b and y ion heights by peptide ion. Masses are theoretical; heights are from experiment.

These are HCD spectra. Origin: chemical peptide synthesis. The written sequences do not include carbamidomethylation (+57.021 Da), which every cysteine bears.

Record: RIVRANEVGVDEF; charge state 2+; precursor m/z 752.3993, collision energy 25
166.086 1% [y1+]
295.129 1% [y2+]
410.156 1% [y3+]
420.246 4% [b7++]
469.780 2% [b8++]
498.291 2% [b9++]
525.362 1% [b4+]
547.825 5% [b10++]
566.246 1% [y5+]
605.339 100% [b11++]
665.314 2% [y6+]
669.860 17% [b12++]
839.485 2% [b7+]
1347.690 1% [y12+]

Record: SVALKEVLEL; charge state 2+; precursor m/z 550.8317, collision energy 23
132.102 40% [y1+]
187.108 57% [b2+]
258.145 21% [b3+]
261.145 22% [y2+]
364.221 1% [b7++]
371.229 8% [b4+]
374.229 10% [y3+]
420.763 7% [b8++]
457.781 4% [y8++]
485.284 19% [b9++]
499.324 1% [b5+]
602.340 2% [y5+]
628.366 5% [b6+]
727.435 31% [b7+]
730.435 18% [y6+]
840.519 62% [b8+]
843.519 19% [y7+]
914.556 100% [y8+]
969.562 64% [b9+]

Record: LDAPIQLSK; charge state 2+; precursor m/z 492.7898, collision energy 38
147.113 33% [y1+]
229.118 100% [b2+]
234.145 16% [y2+]
300.155 5% [b3+]
343.216 26% [y6++]
347.229 18% [y3+]
397.208 5% [b4+]
475.287 22% [y4+]
588.372 17% [y5+]
638.351 2% [b6+]
685.424 41% [y6+]
871.488 10% [y8+]

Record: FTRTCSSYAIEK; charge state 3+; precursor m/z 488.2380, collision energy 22
147.113 16% [y1+]
203.116 4% [b3++]
249.123 9% [b2+]
312.174 10% [y5++]
333.655 19% [b5++]
355.690 4% [y6++]
377.171 14% [b6++]
389.239 10% [y3+]
399.206 8% [y7++]
420.687 10% [b7++]
460.277 47% [y4+]
502.219 7% [b8++]
506.272 4% [b4+]
607.795 57% [y10++]
623.340 49% [y5+]
658.319 100% [y11++]
666.303 5% [b5+]
710.372 36% [y6+]
753.335 6% [b6+]
797.404 24% [y7+]
840.367 10% [b7+]

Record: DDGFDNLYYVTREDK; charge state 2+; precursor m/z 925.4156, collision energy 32
147.113 17% [y1+]
231.061 20% [b2+]
262.140 16% [y2+]
288.083 44% [b3+]
391.182 8% [y3+]
435.151 14% [b4+]
537.267 4% [y8++]
547.283 19% [y4+]
550.178 14% [b5+]
648.331 42% [y5+]
650.830 13% [y10++]
664.221 7% [b6+]
708.344 8% [y11++]
747.400 46% [y6+]
777.305 20% [b7+]
781.878 3% [y12++]
810.389 21% [y13++]
867.902 8% [y14++]
910.463 86% [y7+]
940.368 6% [b8+]
1073.526 100% [y8+]
1103.432 3% [b9+]
1186.610 29% [y9+]
1300.653 20% [y10+]
1415.680 22% [y11+]
1703.718 8% [b14+]

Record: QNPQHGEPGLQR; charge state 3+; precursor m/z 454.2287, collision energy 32
175.119 12% [y1+]
243.109 11% [b2+]
285.672 66% [y5++]
303.178 9% [y2+]
340.162 3% [b3+]
416.262 9% [y3+]
447.233 35% [y8++]
473.283 33% [y4+]
511.262 3% [y9++]
559.789 41% [y10++]
570.336 100% [y5+]
605.279 6% [b5+]
616.810 9% [y11++]
699.378 6% [y6+]
756.400 27% [y7+]
893.459 19% [y8+]

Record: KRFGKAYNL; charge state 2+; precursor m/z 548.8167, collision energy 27
246.145 49% [y2+]
426.248 75% [b7++]
483.269 100% [b8++]
617.388 36% [b5+]
688.425 39% [b6+]
851.489 82% [b7+]

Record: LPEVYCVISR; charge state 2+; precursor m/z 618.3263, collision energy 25
175.119 2% [y1+]
211.144 9% [b2+]
262.151 5% [y2+]
340.187 10% [b3+]
375.235 3% [y3+]
399.202 2% [y6++]
439.255 9% [b4+]
474.303 4% [y4+]
513.258 1% [y8++]
561.784 100% [y9++]
602.318 3% [b5+]
634.334 14% [y5+]
762.349 1% [b6+]
797.397 30% [y6+]
861.417 2% [b7+]
896.466 18% [y7+]
974.502 2% [b8+]
1025.508 22% [y8+]
1122.561 6% [y9+]

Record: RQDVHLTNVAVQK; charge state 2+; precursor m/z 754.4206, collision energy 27
147.113 7% [y1+]
275.171 27% [y2+]
285.167 3% [b2+]
374.240 19% [y3+]
400.194 20% [b3+]
445.277 19% [y4+]
482.752 17% [b8++]
499.262 7% [b4+]
532.286 34% [b9++]
544.345 6% [y5+]
567.804 100% [b10++]
617.339 47% [b11++]
636.321 12% [b5+]
658.388 5% [y6+]
681.368 47% [b12++]
749.405 17% [b6+]
759.436 8% [y7+]
850.453 6% [b7+]
872.520 7% [y8+]
964.496 4% [b8+]
1009.579 6% [y9+]
1063.564 14% [b9+]
1108.647 10% [y10+]
1134.601 26% [b10+]
1233.670 42% [b11+]
1351.733 3% [y12+]
1361.728 8% [b12+]

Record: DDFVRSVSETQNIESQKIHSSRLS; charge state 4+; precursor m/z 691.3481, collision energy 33
106.050 16% [y1+]
110.071 18% [immonium H]
231.061 23% [b2+]
343.683 8% [y6++]
360.669 3% [b6++]
375.235 3% [y3+]
378.130 18% [b3+]
400.225 4% [y7++]
453.719 3% [b8++]
462.256 15% [y12+++]
462.267 15% [y4+]
464.272 8% [y8++]
477.198 5% [b4+]
528.301 5% [y9++]
549.299 43% [y5+]
568.765 9% [b10++]
571.817 46% [y10++]
576.639 4% [y15+++]
633.299 13% [b5+]
636.339 100% [y11++]
686.358 79% [y6+]
689.815 7% [b12++]
692.881 50% [y12++]
720.331 13% [b6+]
749.902 87% [y13++]
762.731 5% [y20+++]
795.754 11% [y21+++]
799.442 34% [y7+]
813.932 17% [y14++]
819.400 39% [b7+]
844.777 7% [y22+++]
864.455 13% [y15++]
906.432 27% [b8+]
927.537 12% [y8+]
928.977 5% [y16++]
1035.474 47% [b9+]
1055.596 6% [y9+]
1136.522 21% [b10+]
1142.628 8% [y10+]
1264.580 4% [b11+]
1271.670 6% [y11+]
1378.623 5% [b12+]

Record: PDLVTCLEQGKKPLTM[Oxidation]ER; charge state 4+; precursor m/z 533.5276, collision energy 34
175.119 73% [y1+]
213.087 80% [b2+]
326.171 64% [b3+]
381.694 17% [y6++]
425.239 38% [b4+]
445.742 17% [y7++]
451.197 12% [y3+]
526.287 28% [b5+]
527.289 27% [b14+++]
538.300 30% [y9++]
552.245 26% [y4+]
569.624 38% [y14+++]
602.329 48% [y10++]
602.646 14% [y15+++]
640.341 16% [y16+++]
665.329 22% [y5+]
666.851 69% [y11++]
685.361 16% [b12++]
723.393 59% [y12++]
762.381 100% [y6+]
803.408 32% [y13++]
853.932 64% [y14++]
903.466 25% [y15++]

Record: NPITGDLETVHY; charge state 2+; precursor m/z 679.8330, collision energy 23
182.081 3% [y1+]
212.103 19% [b2+]
319.140 24% [y2+]
325.187 61% [b3+]
418.208 4% [y3+]
426.235 26% [b4+]
483.256 2% [b5+]
517.743 4% [y9++]
519.256 15% [y4+]
574.285 13% [y10++]
589.296 15% [b11++]
598.283 7% [b6+]
622.812 56% [y11++]
648.299 14% [y5+]
711.367 3% [b7+]
761.383 14% [y6+]
840.410 4% [b8+]
876.410 13% [y7+]
933.431 65% [y8+]
941.457 1% [b9+]
1034.479 100% [y9+]
1040.526 3% [b10+]
1147.563 18% [y10+]
1177.585 1% [b11+]
1244.616 1% [y11+]

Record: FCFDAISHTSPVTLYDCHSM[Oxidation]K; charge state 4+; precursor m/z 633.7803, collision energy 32
147.113 36% [y1+]
294.148 7% [y2+]
308.106 100% [b2+]
339.639 22% [y5++]
381.180 21% [y3+]
397.152 13% [y6++]
478.684 34% [y7++]
518.239 19% [y4+]
535.226 21% [y8++]
540.234 5% [b9++]
564.589 8% [y14+++]
583.750 13% [b10++]
585.750 25% [y9++]
654.973 9% [y17+++]
678.270 28% [y5+]
683.810 22% [y11++]
693.315 19% [y18+++]
742.338 37% [y19+++]
793.297 57% [y6+]
795.682 15% [y20+++]
889.895 28% [y15++]
946.438 6% [y16++]
956.360 86% [y7+]
981.956 7% [y17++]
1069.444 27% [y8+]
1170.492 31% [y9+]
1366.613 8% [y11+]